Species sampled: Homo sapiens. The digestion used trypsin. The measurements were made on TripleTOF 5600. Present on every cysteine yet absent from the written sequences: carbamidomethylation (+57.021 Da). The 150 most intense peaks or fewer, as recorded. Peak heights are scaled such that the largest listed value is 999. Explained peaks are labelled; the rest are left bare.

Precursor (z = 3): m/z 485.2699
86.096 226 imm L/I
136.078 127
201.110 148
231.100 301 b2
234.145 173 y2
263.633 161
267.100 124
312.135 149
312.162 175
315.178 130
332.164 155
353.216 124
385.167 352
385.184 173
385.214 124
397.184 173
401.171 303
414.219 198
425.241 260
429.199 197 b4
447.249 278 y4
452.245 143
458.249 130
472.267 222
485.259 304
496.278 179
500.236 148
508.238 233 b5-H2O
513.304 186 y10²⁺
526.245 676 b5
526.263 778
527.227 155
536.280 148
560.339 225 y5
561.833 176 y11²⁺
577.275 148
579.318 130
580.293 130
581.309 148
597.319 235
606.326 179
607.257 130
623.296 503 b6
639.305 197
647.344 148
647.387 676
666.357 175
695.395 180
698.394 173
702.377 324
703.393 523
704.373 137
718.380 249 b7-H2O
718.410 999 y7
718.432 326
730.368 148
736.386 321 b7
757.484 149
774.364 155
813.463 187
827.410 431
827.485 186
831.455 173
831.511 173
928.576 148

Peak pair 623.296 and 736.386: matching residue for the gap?
Measured gap 113.090 versus residue mass 113.084: a match to leucine or isoleucine (L/I).

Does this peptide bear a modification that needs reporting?
No modification to report.

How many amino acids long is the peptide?
Number of residues: 14.

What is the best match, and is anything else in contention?
TETPPPLASLNVSK
Posterior probability: 99%
Alternatives: -

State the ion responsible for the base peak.
m/z 718.410, ion y7, the last 7 residues (ASLNVSK), charge 1+.

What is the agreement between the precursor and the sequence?
Since the calculated m/z is 485.2681, the error works out to +3.8 ppm.

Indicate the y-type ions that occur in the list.
y2, y4, y5, y7, y10 and y11.